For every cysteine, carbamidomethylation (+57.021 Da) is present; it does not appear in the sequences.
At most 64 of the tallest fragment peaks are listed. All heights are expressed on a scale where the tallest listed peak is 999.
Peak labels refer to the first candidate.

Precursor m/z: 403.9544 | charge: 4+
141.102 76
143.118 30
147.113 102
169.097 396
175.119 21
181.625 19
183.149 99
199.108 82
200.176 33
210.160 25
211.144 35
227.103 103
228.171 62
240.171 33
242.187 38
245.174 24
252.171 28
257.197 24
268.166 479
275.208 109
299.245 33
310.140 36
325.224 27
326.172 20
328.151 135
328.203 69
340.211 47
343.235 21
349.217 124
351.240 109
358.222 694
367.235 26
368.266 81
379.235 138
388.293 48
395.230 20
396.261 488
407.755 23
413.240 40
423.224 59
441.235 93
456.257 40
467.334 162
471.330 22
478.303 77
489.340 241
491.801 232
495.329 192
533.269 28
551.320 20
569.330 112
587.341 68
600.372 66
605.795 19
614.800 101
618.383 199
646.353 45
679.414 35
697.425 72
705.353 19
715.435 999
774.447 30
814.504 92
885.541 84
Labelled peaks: 175.119 is y1 +R | 533.269 is y4 +ETQ | 646.353 is y5 +I | 774.447 is y6 +K | 456.257 is y7^2+ +H | 614.800 is y10^2+ +SDD | 605.795 is y10-H2O^2+
Proposed peptide: VDGLSDDHKIETQR
Certainty: 0.90
Modifications: none; Monoisotopic mass: 1611.7853 Da; Bonds covered: 6 of 13; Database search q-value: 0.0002; Observed mass: 1611.788 Da
Apparently also in the isolation window: KVPAVPETLKK (3+, m/z 403.92): 147.113 is y1 | 228.171 is b2 | 275.208 is y2 | 325.224 is b3 | 388.293 is y3 | 396.261 is b4 | 489.340 is y4 | 495.329 is b5 | 618.383 is y5 | 715.435 is y6 | 814.504 is y7 | 885.541 is y8

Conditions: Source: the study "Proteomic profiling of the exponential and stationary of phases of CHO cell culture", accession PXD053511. Sample species: Cricetulus griseus. The sample: strain: CHO-K1GS (non-antibody producing); material: cell pellet; medium: CD FortiCHO with 4 mM L-glutamine; treatment: cycloheximide before harvest; dose: 100 µg/ml for 5 min; time: 96 h (exponential phase). The enzyme used for digestion was trypsin. Acquired on Orbitrap Eclipse with HCD.